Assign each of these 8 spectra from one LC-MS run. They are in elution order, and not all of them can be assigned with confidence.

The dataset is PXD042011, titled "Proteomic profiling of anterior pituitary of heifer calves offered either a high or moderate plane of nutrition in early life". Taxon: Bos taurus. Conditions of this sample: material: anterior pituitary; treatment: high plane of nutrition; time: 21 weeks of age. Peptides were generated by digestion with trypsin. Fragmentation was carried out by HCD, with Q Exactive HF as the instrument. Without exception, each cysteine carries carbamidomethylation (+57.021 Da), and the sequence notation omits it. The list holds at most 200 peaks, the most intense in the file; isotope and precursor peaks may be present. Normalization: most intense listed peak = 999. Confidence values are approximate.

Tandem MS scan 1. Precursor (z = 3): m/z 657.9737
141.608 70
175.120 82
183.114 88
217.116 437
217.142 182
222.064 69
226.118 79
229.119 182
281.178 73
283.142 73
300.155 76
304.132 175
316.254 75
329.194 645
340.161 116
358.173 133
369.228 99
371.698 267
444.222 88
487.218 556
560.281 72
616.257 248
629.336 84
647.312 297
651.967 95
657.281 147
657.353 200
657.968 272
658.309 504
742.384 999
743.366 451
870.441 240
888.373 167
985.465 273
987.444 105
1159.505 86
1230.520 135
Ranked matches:
1. GDKGEP[Oxidation]GSSGVDGAP[Oxidation]GKDGPR, probability 70%
Labelled peaks: {"175.120": "y1", "283.142": "b3-H2O", "329.194": "y3", "340.161": "b4-H2O", "358.173": "b4", "371.698": "y7(2+)", "444.222": "y4", "487.218": "b5", "629.336": "y6", "651.967": "parent-H2O(3+)", "742.384": "y7", "743.366": "y16(2+)", "870.441": "y9", "888.373": "b10", "985.465": "y10", "987.444": "b11", "1159.505": "b13", "1230.520": "b14"}

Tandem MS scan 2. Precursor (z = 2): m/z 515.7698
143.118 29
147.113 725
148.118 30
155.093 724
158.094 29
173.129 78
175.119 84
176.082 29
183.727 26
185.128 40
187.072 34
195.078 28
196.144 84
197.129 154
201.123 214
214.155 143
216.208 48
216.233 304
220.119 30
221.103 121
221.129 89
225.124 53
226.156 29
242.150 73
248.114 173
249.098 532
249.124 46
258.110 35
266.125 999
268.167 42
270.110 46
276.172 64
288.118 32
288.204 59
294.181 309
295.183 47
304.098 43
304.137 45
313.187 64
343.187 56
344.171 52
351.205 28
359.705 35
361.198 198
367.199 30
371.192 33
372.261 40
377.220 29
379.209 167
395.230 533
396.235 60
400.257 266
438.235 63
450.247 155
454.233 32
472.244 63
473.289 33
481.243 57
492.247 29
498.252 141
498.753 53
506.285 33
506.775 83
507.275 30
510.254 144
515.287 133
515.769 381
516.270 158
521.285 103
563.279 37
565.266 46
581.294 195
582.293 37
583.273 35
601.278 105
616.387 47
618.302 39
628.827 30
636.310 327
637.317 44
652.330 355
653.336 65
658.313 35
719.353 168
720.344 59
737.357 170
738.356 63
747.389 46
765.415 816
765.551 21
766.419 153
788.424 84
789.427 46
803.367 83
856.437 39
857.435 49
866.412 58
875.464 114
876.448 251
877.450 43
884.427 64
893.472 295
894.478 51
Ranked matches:
1. HQLAADTFK, probability 99%
Modified residues: none; Theoretical neutral mass: 1029.5243 Da; Bonds covered: 8 of 8; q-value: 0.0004; Specificity: one end was not made by the enzyme
Labelled peaks: {"147.113": "y1", "148.118": "y1 iso1", "185.128": "internal LA", "187.072": "internal AD", "214.155": "internal QL-CO", "221.129": "internal TF-CO", "242.150": "internal QL", "248.114": "b2-H2O", "249.098": "b2-NH3", "249.124": "internal TF", "258.110": "internal AAD", "266.125": "b2", "270.110": "internal ADT-H2O", "276.172": "y2-H2O", "288.118": "internal ADT", "294.181": "y2", "295.183": "y2 iso1", "313.187": "internal QLA", "361.198": "b3-H2O", "371.192": "internal LAAD", "377.220": "y3-H2O", "379.209": "b3", "395.230": "y3", "396.235": "y3 iso1", "438.235": "y8-H2O(2+)", "450.247": "b4", "492.247": "y4-H2O", "510.254": "y4", "515.769": "parent(2+)", "516.270": "parent(2+) iso1", "521.285": "b5", "563.279": "y5-H2O", "581.294": "y5", "582.293": "y5 iso1", "618.302": "b6-H2O", "636.310": "b6", "637.317": "b6 iso1", "652.330": "y6", "653.336": "y6 iso1", "719.353": "b7-H2O", "737.357": "b7", "738.356": "b7 iso1", "765.415": "y7", "766.419": "y7 iso1", "856.437": "a8", "866.412": "b8-H2O", "875.464": "y8-H2O", "876.448": "y8-NH3", "877.450": "y8-NH3 iso1", "884.427": "b8", "893.472": "y8", "894.478": "y8 iso1"}

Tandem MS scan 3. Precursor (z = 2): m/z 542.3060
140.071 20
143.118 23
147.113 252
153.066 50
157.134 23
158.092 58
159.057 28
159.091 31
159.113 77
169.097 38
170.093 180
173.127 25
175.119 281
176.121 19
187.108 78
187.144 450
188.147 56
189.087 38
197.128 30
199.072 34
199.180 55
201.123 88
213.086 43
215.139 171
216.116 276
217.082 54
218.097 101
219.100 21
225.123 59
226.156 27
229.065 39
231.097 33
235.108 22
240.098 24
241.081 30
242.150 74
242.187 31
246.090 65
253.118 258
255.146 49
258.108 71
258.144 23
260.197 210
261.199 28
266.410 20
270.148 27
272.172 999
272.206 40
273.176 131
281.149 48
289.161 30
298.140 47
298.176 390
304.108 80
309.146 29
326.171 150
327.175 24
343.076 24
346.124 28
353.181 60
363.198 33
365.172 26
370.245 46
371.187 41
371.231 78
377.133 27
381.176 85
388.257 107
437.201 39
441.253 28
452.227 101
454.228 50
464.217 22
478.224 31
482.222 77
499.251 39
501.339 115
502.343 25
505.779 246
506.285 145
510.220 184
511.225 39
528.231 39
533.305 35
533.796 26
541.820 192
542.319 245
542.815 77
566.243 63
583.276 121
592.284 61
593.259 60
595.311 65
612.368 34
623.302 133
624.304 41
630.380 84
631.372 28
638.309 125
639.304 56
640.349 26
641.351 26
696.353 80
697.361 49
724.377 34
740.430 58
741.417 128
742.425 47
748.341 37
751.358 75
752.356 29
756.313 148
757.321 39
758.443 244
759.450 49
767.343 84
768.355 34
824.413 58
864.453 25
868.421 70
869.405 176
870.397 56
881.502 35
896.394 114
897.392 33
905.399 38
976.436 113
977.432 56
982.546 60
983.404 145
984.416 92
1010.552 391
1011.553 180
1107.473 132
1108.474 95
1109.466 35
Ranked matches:
1. SAPPTELQLK, probability 85%
Modified residues: none; Theoretical neutral mass: 1082.5972 Da; Bonds covered: 6 of 9; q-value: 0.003; Taxon: Bos taurus; Specificity: one end was not made by the enzyme
Labelled peaks: {"147.113": "y1", "242.187": "y2-H2O", "260.197": "y2", "261.199": "y2 iso1", "353.181": "b4", "370.245": "y3-H2O", "371.231": "y3-NH3", "388.257": "y3", "454.228": "b5", "501.339": "y4", "502.343": "y4 iso1", "533.305": "parent-H2O(2+)", "533.796": "parent-NH3(2+)", "583.276": "b6", "612.368": "y5-H2O", "630.380": "y5", "696.353": "b7", "697.361": "b7 iso1", "824.413": "b8"}

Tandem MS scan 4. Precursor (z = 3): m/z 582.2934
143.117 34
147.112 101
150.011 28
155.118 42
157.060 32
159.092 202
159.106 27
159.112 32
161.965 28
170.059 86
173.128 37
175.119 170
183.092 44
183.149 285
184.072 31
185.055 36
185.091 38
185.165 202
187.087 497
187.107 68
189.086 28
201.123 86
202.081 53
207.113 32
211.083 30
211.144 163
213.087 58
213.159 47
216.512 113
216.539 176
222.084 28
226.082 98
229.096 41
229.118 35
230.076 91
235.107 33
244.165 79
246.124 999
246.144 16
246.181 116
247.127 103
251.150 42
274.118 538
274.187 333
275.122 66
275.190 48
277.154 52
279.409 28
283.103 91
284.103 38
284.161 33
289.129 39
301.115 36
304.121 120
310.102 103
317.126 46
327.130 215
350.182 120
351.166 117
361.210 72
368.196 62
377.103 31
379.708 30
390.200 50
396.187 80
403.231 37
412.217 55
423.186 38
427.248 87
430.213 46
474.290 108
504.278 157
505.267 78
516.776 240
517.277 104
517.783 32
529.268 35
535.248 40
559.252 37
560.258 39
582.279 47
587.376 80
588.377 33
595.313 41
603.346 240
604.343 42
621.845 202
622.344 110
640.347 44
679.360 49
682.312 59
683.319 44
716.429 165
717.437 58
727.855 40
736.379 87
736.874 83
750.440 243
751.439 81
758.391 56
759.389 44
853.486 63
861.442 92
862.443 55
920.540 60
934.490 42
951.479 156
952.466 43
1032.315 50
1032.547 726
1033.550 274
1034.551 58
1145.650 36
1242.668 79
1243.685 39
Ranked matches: no peptide assigned

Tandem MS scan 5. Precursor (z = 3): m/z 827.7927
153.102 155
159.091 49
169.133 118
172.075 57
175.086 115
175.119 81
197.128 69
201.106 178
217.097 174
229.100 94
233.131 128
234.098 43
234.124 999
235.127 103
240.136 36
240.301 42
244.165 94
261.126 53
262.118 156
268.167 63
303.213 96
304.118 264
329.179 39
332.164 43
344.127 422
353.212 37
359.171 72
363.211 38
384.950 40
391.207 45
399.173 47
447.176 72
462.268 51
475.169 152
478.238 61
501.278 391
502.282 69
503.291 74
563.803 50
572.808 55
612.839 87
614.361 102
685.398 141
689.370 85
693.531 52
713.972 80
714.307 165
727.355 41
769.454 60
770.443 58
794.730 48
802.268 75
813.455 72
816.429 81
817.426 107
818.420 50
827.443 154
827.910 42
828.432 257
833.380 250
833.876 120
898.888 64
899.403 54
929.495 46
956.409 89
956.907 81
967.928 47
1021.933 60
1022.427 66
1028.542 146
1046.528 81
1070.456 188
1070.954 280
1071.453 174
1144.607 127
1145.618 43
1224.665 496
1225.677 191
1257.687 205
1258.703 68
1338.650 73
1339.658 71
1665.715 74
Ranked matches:
1. PGHVSPLQLTNIPVSQQALPTQR, probability 99%
Modified residues: none; Theoretical neutral mass: 2480.3500 Da; Bonds covered: 11 of 22; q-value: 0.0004; Taxon: Bos taurus
Labelled peaks: {"175.119": "y1", "329.179": "internal LTN", "363.211": "a4", "391.207": "b4", "478.238": "b5", "501.278": "y4", "502.282": "y4 iso1", "563.803": "b11-H2O(2+)", "572.808": "b11(2+)", "612.839": "y11(2+)", "614.361": "y5", "685.398": "y6", "813.455": "y7", "816.429": "b8", "1028.542": "y9", "1144.607": "b11", "1145.618": "b11 iso1", "1224.665": "y11", "1225.677": "y11 iso1", "1257.687": "b12"}

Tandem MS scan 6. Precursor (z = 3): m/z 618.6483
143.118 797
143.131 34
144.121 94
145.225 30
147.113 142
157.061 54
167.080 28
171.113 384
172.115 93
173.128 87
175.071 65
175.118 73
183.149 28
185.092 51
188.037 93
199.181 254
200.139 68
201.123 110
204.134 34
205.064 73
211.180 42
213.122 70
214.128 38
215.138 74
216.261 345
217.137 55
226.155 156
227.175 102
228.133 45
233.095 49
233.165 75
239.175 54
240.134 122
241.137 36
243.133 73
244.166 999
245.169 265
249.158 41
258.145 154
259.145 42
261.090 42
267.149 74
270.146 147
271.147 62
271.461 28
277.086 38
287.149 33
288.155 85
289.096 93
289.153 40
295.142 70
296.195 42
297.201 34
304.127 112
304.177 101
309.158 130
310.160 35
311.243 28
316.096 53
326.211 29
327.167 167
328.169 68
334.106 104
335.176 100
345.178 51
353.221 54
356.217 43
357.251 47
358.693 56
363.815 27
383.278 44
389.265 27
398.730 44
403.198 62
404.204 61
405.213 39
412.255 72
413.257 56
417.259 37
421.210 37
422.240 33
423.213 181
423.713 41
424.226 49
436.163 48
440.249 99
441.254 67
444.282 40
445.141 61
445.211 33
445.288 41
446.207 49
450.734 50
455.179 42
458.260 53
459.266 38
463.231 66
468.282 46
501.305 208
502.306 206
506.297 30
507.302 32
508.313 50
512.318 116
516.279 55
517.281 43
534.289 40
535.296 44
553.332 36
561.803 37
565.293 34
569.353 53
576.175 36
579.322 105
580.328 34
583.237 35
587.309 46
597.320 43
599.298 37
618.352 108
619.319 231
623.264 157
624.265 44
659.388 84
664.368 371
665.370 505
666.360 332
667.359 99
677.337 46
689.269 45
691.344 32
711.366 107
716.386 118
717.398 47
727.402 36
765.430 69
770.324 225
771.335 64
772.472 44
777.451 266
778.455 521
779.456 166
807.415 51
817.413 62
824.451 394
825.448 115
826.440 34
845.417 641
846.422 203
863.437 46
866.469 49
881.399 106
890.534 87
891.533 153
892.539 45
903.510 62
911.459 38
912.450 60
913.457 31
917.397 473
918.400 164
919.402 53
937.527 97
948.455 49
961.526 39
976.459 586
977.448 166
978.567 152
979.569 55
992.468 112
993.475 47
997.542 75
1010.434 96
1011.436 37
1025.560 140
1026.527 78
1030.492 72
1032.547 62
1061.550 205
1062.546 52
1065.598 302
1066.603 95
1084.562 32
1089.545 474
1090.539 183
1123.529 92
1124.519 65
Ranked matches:
1. PKLEENLIFFCQMGK, probability 99%
Modified residues: only the fixed ones; Theoretical neutral mass: 1852.9216 Da; Bonds covered: 12 of 14; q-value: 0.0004; Taxon: Bos taurus
Labelled peaks: {"147.113": "y1", "204.134": "y2", "226.155": "b2", "311.243": "a3", "335.176": "y3", "446.207": "y4-NH3", "463.231": "y4", "468.282": "b4", "534.289": "b9-NH3(2+)", "579.322": "b5-H2O", "580.328": "b5-H2O iso1", "597.320": "b5", "623.264": "y5", "624.265": "y5 iso1", "711.366": "b6", "770.324": "y6", "771.335": "y6 iso1", "807.415": "b7-NH3", "824.451": "b7", "825.448": "b7 iso1", "845.417": "b14-H2O(2+)", "917.397": "y7", "918.400": "y7 iso1", "919.402": "y7 iso2", "937.527": "b8", "1030.492": "y8"}

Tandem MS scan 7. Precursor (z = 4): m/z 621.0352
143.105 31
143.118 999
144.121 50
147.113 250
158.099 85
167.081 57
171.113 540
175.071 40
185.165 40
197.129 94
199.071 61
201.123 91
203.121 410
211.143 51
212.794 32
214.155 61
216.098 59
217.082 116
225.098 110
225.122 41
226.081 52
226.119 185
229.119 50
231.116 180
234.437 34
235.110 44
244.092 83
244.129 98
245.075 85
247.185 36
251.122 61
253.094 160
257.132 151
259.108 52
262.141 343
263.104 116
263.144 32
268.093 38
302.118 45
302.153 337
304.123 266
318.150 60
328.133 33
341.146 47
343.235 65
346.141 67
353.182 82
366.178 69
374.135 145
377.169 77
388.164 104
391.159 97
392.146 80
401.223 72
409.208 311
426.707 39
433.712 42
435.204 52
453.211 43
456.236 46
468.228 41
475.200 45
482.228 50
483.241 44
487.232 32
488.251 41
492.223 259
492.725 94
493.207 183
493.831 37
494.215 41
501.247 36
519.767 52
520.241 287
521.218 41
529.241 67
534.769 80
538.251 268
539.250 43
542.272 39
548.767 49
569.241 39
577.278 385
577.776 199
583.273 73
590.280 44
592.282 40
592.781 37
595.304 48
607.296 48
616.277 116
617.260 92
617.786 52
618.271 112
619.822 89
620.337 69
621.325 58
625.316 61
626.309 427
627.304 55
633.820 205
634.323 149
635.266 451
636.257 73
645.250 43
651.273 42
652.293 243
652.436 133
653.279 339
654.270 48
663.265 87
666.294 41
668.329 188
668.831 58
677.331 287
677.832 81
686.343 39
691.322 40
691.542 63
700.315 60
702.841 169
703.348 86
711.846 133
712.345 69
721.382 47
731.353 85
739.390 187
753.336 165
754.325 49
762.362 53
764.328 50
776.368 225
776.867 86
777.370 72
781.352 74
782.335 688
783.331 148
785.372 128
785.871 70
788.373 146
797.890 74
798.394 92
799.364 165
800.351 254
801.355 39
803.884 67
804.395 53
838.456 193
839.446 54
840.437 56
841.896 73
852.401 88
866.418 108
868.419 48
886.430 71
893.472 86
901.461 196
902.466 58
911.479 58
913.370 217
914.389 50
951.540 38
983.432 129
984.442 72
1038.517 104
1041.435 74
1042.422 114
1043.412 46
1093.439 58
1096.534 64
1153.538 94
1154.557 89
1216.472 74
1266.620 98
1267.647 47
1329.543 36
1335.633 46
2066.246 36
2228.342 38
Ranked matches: unidentified

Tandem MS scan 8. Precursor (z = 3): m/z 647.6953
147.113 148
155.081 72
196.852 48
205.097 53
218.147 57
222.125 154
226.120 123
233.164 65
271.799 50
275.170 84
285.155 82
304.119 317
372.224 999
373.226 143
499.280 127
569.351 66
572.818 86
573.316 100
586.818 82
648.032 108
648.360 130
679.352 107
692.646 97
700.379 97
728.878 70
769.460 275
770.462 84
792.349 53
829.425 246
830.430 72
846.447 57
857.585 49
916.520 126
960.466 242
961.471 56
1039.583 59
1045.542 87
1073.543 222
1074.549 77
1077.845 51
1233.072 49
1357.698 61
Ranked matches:
1. RLLEGMEMIVGQVIPGAK, probability 75%
Labelled peaks: {"147.113": "y1", "155.081": "internal PG", "218.147": "y2", "226.120": "internal PGA", "275.170": "y3", "285.155": "internal VGQ", "372.224": "y4", "373.226": "y4 iso1", "569.351": "b5", "586.818": "b10(2+)", "679.352": "b12(2+)", "700.379": "b6", "728.878": "b13(2+)", "769.460": "y8", "770.462": "y8 iso1", "829.425": "b7", "830.430": "b7 iso1", "960.466": "b8", "961.471": "b8 iso1", "1073.543": "b9", "1074.549": "b9 iso1", "1357.698": "b12"}